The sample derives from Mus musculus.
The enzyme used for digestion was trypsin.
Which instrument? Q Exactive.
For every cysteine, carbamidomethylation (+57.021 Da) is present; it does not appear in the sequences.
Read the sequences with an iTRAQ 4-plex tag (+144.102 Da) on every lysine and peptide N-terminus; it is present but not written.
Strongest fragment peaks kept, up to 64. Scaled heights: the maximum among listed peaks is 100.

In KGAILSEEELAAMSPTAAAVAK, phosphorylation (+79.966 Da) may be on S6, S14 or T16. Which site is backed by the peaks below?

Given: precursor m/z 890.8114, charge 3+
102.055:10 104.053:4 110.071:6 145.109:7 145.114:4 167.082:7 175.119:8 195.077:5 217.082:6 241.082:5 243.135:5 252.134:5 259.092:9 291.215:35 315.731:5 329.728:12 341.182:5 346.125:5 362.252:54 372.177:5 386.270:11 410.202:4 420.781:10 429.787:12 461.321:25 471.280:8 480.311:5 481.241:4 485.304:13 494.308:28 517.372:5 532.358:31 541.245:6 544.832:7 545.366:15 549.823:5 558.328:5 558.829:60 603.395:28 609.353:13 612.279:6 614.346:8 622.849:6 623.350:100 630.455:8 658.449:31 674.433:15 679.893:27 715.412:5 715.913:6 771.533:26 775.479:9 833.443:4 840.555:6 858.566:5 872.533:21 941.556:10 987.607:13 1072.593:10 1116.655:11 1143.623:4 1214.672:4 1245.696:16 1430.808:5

The modification is placed on S14, which gives KGAILSEEELAAMS[+79.9663]PTAAAVAK. Evidence: y7 at 775.479 and y8 at 872.533. Fits S14. Does not fit T16. b7^2 at 494.308, b8^2 at 558.829 and b9^2 at 623.350 can be matched with the modification on S14, but not with it on S6.

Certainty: 99%
Fragment assignments: b9^2 at 623.350, b8^2 at 558.829, y2 at 362.252, y1 at 291.215, b4 at 658.449, y4 at 532.358, y5 at 603.395, b7^2 at 494.308, b10^2 at 679.893, b5 at 771.533, y3 at 461.321, y8 at 872.533, b9 at 1245.696, b3 at 545.366, y6 at 674.433, b7-H2O^2 at 485.304, b7 at 987.607, b6^2 at 429.787, b4^2 at 329.728, b5^2 at 386.270, b8 at 1116.655, imm. E at 102.055, b6-H2O^2 at 420.781, y9-H3PO4 at 941.556, y10-H3PO4 at 1072.593, internal EE at 259.092, y7 at 775.479, y9-H3PO4^2 at 471.280, b9-H2O^2 at 614.346, a4 at 630.455, tag ion at 145.109, b11^2 isotope at 715.913, b6-H2O at 840.555, internal SE at 217.082, internal EE-H2O at 241.082, a3 at 517.372, b11^2 at 715.412, b8-H2O^2 at 549.823, b6 at 858.566, internal EEL at 372.177, internal SEE at 346.125, internal PTAA at 341.182, internal EL at 243.135, imm. M at 104.053, y11-H3PO4 at 1143.623, y12-H3PO4 at 1214.672